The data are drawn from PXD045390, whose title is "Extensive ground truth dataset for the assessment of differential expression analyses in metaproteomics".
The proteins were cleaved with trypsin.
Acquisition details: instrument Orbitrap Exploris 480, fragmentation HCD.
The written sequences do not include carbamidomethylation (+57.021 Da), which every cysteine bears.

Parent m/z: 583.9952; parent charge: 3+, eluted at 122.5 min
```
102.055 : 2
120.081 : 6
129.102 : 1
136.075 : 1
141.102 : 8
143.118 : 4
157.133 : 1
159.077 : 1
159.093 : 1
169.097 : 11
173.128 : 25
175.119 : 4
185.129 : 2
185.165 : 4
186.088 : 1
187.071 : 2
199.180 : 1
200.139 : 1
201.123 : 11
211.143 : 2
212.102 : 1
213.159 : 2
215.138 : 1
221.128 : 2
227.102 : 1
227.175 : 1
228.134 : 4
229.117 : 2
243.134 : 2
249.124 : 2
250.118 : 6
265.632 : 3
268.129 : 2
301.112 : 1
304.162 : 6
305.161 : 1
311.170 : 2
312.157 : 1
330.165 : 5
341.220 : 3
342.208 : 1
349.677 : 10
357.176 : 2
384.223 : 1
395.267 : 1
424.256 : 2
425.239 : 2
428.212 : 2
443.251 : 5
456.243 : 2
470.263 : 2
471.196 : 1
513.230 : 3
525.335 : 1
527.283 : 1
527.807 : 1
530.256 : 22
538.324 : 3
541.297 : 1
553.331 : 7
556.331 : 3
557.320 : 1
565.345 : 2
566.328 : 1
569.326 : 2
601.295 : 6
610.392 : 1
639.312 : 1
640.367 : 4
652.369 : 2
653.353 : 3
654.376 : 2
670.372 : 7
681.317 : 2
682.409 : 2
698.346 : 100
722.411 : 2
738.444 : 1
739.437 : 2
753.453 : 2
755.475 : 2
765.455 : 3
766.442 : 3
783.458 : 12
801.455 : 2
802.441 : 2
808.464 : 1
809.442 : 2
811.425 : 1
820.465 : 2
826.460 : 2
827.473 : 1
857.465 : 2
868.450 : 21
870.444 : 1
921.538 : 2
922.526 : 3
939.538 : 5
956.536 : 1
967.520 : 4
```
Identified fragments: 175.12 y1 +R | 304.16 y2 +E | 530.26 y4 +PE | 265.63 y4 2+ | 601.30 y5 +A | 698.35 y6 +P | 349.68 y6 2+ | 811.43 y7 +I | 868.45 y8 +G | 967.52 y9 +V | 654.38 y12 2+ +LNL | 201.12 b2 +SI | 330.17 b3 +E | 443.25 b4 +L | 556.33 b5 +L | 670.37 b6 +N | 783.46 b7 +L | 939.54 b9 +VG | 513.23 y4-NH3 | 681.32 y6-NH3 | 312.16 b3-H2O | 425.24 b4-H2O | 538.32 b5-H2O | 652.37 b6-H2O | 653.35 b6-NH3 | 765.46 b7-H2O | 766.44 b7-NH3 | 921.54 b9-H2O | 922.53 b9-NH3 | 173.13 a2 | 141.10 internal PA-CO | 169.10 internal PA | 185.17 internal LV-CO | 199.18 internal LL-CO | 200.14 internal LN-CO | 211.14 internal IP | 213.16 internal LV | 215.14 internal IE-CO | 227.10 internal PE | 227.18 internal LL | 228.13 internal LN | 243.13 internal IE | 341.22 internal LLN | 384.22 internal NLVG | 470.26 internal ELLN | 102.06 E immonium
ID: SIELLNLVGIPAPEER (99%)
Mods: none; Calculated monoisotopic mass: 1748.9672 Da; Bond coverage: 13 of 15; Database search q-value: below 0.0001